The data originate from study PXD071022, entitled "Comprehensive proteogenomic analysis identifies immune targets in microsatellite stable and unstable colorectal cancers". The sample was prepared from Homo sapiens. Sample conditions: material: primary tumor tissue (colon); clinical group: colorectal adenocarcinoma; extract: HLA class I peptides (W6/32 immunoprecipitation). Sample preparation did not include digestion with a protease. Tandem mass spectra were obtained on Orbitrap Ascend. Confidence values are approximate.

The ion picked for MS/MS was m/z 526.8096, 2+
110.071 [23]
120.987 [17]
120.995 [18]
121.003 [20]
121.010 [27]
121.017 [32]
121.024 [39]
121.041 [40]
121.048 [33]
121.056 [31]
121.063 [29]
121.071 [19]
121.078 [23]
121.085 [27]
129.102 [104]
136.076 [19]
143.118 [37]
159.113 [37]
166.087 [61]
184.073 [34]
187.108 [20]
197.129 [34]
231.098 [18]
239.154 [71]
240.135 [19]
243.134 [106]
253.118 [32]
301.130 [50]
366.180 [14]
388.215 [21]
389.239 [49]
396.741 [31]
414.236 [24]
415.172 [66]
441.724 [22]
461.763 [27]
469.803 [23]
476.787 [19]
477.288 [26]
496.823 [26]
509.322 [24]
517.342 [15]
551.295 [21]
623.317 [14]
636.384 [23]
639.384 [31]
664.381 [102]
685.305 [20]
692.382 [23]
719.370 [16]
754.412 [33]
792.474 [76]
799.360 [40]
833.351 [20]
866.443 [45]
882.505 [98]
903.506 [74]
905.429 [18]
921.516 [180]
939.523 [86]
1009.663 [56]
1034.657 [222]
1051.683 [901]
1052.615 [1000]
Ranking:
1) GLKDHIKEI (55%)
2) GLKDHLKEI (40%)
Peak identities, taking the likeliest candidate: 110.07 -> imm H | 143.12 -> a2 | 243.13 -> y2-H2O | 389.24 -> y3 | 396.74 -> b7(2+) | 414.24 -> b4 | 551.30 -> b5 | 636.38 -> a6 | 639.38 -> y5 | 664.38 -> b6 | 754.41 -> y6 | 792.47 -> b7 | 882.51 -> y7 | 903.51 -> b8-H2O | 921.52 -> b8 | 1052.62 -> p